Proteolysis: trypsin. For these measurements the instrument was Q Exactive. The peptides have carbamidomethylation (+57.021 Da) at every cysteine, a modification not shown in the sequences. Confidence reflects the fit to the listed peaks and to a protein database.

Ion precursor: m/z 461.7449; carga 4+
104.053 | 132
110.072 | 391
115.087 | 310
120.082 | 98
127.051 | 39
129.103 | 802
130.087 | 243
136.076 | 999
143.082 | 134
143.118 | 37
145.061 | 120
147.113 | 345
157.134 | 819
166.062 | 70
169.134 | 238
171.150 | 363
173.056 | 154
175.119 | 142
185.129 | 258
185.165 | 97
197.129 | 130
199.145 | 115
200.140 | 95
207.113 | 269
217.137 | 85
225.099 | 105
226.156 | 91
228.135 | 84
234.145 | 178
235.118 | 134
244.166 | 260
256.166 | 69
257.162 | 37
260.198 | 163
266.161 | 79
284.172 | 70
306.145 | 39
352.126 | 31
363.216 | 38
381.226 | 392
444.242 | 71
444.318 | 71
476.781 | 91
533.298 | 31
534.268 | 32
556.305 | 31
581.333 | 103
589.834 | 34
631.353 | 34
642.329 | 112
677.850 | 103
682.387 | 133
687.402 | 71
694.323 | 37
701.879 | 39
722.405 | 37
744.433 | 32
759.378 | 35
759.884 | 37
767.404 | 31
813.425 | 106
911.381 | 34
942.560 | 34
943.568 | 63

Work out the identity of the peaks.
y1 at 147.113, y2 at 260.198, y4 at 444.318, y6 at 687.402, y8 2+ at 476.781, y11 2+ at 642.329, y12 2+ at 677.850, y13 2+ at 759.378, b2 at 185.129, b3 at 256.166, y1-H2O at 129.103, y1-NH3 at 130.087, a2 at 157.134, int. AAY at 306.145, imm H at 110.072, imm Y at 136.076, y13 2+ M+1 at 759.884

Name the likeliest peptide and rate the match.
AIAAYASDEHKQDALLK
Certainty: confident